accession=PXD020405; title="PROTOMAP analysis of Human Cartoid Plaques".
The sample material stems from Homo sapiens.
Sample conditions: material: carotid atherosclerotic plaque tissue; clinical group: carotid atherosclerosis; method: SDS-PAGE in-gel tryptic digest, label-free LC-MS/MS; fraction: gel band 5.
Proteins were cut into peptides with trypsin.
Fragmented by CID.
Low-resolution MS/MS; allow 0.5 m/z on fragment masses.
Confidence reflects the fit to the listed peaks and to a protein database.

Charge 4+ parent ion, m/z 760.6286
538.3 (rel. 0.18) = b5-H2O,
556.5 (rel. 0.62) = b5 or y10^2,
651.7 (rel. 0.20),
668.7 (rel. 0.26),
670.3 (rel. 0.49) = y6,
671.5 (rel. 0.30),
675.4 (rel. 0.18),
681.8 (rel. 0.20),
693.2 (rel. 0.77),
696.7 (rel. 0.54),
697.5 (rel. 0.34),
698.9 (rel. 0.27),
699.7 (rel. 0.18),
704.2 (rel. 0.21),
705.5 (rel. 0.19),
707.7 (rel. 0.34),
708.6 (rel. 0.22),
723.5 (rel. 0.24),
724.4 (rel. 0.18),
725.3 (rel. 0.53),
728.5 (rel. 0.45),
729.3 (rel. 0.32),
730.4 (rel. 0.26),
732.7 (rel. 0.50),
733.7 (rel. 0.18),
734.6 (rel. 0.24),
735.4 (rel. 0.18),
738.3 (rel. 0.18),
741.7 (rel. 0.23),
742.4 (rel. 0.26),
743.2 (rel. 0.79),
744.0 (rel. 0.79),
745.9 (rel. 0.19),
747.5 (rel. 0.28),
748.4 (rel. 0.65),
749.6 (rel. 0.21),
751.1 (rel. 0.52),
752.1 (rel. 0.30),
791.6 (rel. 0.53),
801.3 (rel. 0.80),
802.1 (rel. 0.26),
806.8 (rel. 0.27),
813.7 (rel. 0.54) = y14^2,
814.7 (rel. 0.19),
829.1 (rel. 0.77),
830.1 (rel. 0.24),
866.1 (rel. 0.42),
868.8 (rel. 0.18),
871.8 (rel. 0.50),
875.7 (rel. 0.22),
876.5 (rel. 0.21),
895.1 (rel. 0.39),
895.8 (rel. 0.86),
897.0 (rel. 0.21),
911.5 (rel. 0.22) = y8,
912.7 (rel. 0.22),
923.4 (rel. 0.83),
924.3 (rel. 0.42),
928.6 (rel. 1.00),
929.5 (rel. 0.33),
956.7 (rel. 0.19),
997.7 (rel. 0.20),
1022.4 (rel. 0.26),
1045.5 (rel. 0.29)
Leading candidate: EKVAQLEAQC[+57.0215]QEPC[+57.0215]KD[+14.0157]TVQIHDITGK
Confidence: very low
Other candidates: EKVAQLEAQC[+57.0215]QEPC[+57.0215]K[+14.0157]DTVQIHDITGK - very low; EKVAQLEAQC[+57.0215]QE[+14.0157]PC[+57.0215]KDTVQIHDITGK - very low
Precursor neutral mass: 3038.485 Da